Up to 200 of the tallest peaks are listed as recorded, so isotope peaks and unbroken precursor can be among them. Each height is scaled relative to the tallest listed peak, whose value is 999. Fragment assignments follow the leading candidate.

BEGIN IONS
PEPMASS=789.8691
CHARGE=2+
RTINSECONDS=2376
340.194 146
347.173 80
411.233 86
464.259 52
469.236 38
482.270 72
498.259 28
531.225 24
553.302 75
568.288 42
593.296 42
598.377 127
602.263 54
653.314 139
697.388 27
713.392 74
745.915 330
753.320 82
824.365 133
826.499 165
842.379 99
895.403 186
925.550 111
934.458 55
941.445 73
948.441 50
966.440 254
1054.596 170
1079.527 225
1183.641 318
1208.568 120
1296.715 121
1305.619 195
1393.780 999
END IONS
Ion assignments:
* 347.173 = y2-H2O
* 553.302 = int(PELAAA)
* 593.296 = y4
* 653.314 = y11++
* 753.320 = y5
* 824.365 = y6
* 895.403 = y7
* 966.440 = y8
* 1079.527 = y9
* 1208.568 = y10
* 1305.619 = y11
ID: WSPELAAAC[Carbamidomethyl]EVW[Dioxidation]K
Certainty: probable
Other candidates: n/a
Mods: carbamidomethylation on C9 and dioxidation on W12
Molecular formula: C71H103N17O22S
Bond coverage: 8 of 12
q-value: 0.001
Neutral mass: 1577.724 Da
Order not fixed by the main ion series: W1-S2, E10-K13

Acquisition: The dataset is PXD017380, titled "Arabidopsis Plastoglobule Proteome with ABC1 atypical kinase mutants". Derived from Arabidopsis thaliana. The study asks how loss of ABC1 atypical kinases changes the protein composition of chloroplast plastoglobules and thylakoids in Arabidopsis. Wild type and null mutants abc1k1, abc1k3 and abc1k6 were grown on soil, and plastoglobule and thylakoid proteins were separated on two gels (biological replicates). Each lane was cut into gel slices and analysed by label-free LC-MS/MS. Sample conditions: strain: Col-0; time: 2.5 weeks growth; medium: soil, 16 hour photoperiod. Proteolysis: trypsin. Recorded on Q Exactive.